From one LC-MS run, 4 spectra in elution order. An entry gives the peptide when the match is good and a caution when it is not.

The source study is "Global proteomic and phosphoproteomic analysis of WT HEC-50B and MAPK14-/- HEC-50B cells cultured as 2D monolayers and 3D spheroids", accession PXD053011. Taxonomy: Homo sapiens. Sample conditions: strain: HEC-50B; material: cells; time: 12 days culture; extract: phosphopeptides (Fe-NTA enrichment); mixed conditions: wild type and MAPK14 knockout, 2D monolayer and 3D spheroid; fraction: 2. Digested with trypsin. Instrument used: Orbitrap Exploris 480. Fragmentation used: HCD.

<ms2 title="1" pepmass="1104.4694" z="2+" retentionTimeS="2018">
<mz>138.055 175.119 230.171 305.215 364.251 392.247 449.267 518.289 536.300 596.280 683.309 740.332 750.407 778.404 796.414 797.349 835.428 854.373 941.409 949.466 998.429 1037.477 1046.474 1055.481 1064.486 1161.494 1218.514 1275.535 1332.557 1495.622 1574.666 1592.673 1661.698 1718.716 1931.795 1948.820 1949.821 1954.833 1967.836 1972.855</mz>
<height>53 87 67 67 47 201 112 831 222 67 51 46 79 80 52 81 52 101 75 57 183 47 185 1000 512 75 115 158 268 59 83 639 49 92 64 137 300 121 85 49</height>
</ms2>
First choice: (tmtpro)-SGS(ph)PYGGGYGSGGGSGGYGSR, 99%
Mass error: +0.0 ppm
Backbone bonds with an ion: 16 of 20
Source protein: Heterogeneous nuclear ribonucleoprotein A3 (HNRNPA3, P51991)
Species: Homo sapiens
Observed mass: 2206.924 Da
Identified fragments:
175.119,y1
305.215,intact tag
364.251,a1
392.247,b1
449.267,b2
518.289,b3-H3PO4
596.280,y6
683.309,y7
740.332,y8
778.404,b5-H3PO4
797.349,y9
835.428,b6-H3PO4
854.373,y10
941.409,y11
949.466,b8-H3PO4
998.429,y12
1055.481,prec-H3PO4²⁺
1161.494,y13
1218.514,y14
1275.535,y15
1332.557,y16
1495.622,y17
1574.666,y18-H2O
1592.673,y18
1661.698,y19-H3PO4
1718.716,y20-H3PO4

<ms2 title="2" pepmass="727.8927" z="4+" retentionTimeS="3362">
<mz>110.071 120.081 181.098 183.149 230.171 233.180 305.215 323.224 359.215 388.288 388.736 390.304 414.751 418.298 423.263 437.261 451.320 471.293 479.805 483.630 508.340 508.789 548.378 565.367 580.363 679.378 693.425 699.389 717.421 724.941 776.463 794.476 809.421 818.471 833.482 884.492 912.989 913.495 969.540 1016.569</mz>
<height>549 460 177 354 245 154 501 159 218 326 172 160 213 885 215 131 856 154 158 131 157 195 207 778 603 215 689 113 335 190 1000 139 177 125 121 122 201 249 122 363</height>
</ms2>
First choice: (tmtpro)-LFQT(ph)PIC(cam)TDK(tmtpro)PTTHEK(tmtpro), 98%
Mass error: +1.0 ppm
Backbone bonds with an ion: 11 of 15
Source protein: Proliferation marker protein Ki-67 (MKI67, P46013)
Species: Homo sapiens
Observed mass: 2907.542 Da
Identified fragments:
110.071,imm H
120.081,imm F
305.215,intact tag
359.215,y3²⁺
390.304,a1
418.298,b1
451.320,y1
483.630,y7³⁺
508.789,y6²⁺
565.367,b2
580.363,y2
693.425,b3
717.421,y3
724.941,y7²⁺
776.463,b4-H3PO4
818.471,y4
912.989,y10²⁺
913.495,y10²⁺ 13C
969.540,y11²⁺
1016.569,y6

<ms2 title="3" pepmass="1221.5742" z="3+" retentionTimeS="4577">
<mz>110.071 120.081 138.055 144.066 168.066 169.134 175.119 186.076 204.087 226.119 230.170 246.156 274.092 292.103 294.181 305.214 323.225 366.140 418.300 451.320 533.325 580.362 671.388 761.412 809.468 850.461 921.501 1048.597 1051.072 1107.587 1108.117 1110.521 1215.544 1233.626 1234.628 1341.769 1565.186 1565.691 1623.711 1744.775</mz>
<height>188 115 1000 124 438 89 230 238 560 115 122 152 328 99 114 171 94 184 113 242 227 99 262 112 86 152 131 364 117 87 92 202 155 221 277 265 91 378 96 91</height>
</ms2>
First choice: (tmtpro)-LDGMGC(cam)LEFDEERAQQEDALAQQAFEEAR selected as M+2, 40%; or (tmtpro)-LDGMGC(cam)LEFDEERAQ(deam)QEDALAQQAFEEAR selected as M+1, 10%; or (tmtpro)-LDGMGC(cam)LEFDEERAQQ(deam)EDALAQQAFEEAR selected as M+1, 5%
Deamidation and a 13C precursor both add about 1 Da.
Observed mass: 3661.701 Da (M+2 peak)
Identified fragments (best match):
120.081,imm F
175.119,y1
246.156,y2
305.214,intact tag
418.300,b1
533.325,b2
1233.626,y11
1234.628,y11 13C

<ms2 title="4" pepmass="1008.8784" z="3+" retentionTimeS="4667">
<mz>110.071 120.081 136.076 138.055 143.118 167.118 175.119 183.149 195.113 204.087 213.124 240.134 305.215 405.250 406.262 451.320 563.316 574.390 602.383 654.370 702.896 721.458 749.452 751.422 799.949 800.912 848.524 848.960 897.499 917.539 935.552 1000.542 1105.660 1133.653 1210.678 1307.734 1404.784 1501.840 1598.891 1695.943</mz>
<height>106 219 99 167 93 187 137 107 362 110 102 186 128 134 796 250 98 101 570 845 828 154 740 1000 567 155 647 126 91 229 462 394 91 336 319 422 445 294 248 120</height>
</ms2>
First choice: (tmtpro)-TPVFVSPTPPPPPPPLPSALS(ph)TSSLR selected as M+1, 60%; or (tmtpro)-TPVFVSPTPPPPPPPLPS(ph)ALSTSSLR selected as M+1, 35%
Too few site-determining ions to place the modification firmly.
Source protein: Actin-binding protein WASF1 (WASF1, Q92558)
Species: Homo sapiens
Observed mass: 3023.613 Da (M+1 peak)
Identified fragments (best match):
120.081,imm F
167.118,int. PP-CO
175.119,y1
195.113,int. PP
305.215,intact tag
405.250,int. PPPL
406.262,b1
563.316,y5
574.390,a3
602.383,b3
654.370,y13-H3PO4²⁺
702.896,y14-H3PO4²⁺
721.458,a4
749.452,b4
751.422,y15-H3PO4²⁺
799.949,y16-H3PO4²⁺
848.524,b5
917.539,b6-H2O
935.552,b6
1000.542,y10-H3PO4
1105.660,a8
1133.653,b8
1210.678,y12-H3PO4
1307.734,y13-H3PO4
1404.784,y14-H3PO4
1501.840,y15-H3PO4
1598.891,y16-H3PO4
1695.943,y17-H3PO4